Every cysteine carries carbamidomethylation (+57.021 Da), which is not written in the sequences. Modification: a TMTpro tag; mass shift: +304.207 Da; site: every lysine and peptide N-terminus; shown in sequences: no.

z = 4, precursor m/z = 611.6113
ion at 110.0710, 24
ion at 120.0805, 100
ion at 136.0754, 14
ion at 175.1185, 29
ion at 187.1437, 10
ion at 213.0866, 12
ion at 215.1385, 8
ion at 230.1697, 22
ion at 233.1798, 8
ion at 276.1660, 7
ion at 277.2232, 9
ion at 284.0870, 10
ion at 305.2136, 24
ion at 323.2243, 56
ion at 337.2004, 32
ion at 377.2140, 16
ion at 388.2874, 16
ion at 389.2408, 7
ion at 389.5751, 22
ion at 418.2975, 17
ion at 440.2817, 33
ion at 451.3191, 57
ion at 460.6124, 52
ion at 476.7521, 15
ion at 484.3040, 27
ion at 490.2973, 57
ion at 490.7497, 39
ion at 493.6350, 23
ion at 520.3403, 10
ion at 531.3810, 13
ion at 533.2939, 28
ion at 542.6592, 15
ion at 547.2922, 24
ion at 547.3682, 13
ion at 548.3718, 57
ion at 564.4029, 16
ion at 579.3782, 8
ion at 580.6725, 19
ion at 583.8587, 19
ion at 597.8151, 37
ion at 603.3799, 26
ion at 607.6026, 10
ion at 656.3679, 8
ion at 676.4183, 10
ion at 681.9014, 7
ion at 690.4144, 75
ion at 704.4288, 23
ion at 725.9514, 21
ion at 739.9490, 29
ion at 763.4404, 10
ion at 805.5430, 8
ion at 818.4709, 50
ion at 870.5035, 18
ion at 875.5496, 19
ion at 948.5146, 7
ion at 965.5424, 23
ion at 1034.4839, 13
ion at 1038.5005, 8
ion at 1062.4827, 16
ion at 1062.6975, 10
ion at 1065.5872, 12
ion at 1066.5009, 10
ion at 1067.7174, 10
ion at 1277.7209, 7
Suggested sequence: RKGTDVNVFNTILTTR - 99%
PTMs: only the fixed ones; Cleavages seen: 10 of 15; Protein: Annexin A1 (ANXA1, P04083); Position in protein: 213-228; Precursor neutral mass: 2442.416 Da; Residues whose order the peaks leave open: R1-D5, V6-N7
Assigned peaks: F immonium at 120.08, y1 at 175.12, TI-CO internal at 187.14, TI internal at 215.14, y2 at 276.17, intact tag at 305.21, y3 at 377.21, b5+++ at 389.58, b7+++ at 460.61, y4 at 490.30, b8+++ at 493.64, b9+++ at 542.66, b10+++ at 580.67, b5++ at 583.86, y5 at 603.38, b7-NH3++ at 681.90, b7++ at 690.41, y6 at 704.43, b8++ at 739.95, y7 at 818.47, b10++ at 870.50, y8-NH3 at 948.51, y8 at 965.54, y11 at 1277.72

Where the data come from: The sample derives from Homo sapiens. Proteins were cut into peptides with trypsin. Acquired on Orbitrap Exploris 480 with HCD.